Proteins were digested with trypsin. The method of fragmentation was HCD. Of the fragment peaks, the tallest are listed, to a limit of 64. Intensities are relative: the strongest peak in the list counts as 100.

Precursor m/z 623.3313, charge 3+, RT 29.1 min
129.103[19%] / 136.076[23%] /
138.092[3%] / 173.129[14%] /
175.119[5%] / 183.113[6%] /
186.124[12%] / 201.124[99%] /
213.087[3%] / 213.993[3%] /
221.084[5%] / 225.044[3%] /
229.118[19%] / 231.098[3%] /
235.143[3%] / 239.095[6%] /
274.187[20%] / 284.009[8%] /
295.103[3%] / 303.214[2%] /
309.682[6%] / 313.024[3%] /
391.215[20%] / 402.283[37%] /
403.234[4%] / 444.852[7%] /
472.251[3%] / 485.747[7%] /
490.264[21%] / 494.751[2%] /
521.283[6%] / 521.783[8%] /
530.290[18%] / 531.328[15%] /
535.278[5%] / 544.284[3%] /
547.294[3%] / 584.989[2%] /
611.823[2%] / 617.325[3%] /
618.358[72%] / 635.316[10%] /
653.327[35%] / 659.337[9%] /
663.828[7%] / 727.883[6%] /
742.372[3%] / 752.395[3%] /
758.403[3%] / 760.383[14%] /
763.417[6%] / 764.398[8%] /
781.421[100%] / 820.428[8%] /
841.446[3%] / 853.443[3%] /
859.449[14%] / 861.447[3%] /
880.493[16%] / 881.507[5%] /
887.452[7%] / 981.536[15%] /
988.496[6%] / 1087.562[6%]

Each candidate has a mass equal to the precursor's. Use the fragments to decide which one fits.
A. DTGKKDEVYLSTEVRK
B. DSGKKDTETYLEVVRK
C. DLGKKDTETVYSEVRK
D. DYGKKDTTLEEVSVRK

The answer is DLGKKDTETVYSEVRK, option C. Matched b and y ions per candidate: 5 for A, 3 for B, 20 for C and 3 for D.

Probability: 99%
Annotated peaks: 129.103 y1-H2O | 136.076 immonium Y | 186.124 internal-GK | 201.124 a2 | 213.087 internal-TE-H2O | 229.118 b2 | 231.098 internal-TE | 303.214 y2 | 309.682 y5(2+) | 391.215 y6(2+) | 402.283 y3 | 472.251 internal-SEVR | 485.747 b9-H2O(2+) | 494.751 b9(2+) | 531.328 y4 | 535.278 b10-H2O(2+) | 544.284 b10(2+) | 547.294 y14(3+) | 584.989 y15(3+) | 617.325 precursor-H2O(3+) | 618.358 y5 | 663.828 y11(2+) | 727.883 y12(2+) | 758.403 b7 | 763.417 y6-H2O | 764.398 y6-NH3 | 781.421 y6 | 820.428 y14(2+) | 859.449 a8 | 861.447 b15(2+) | 880.493 y7 | 887.452 b8 | 981.536 y8 | 988.496 b9 | 1087.562 b10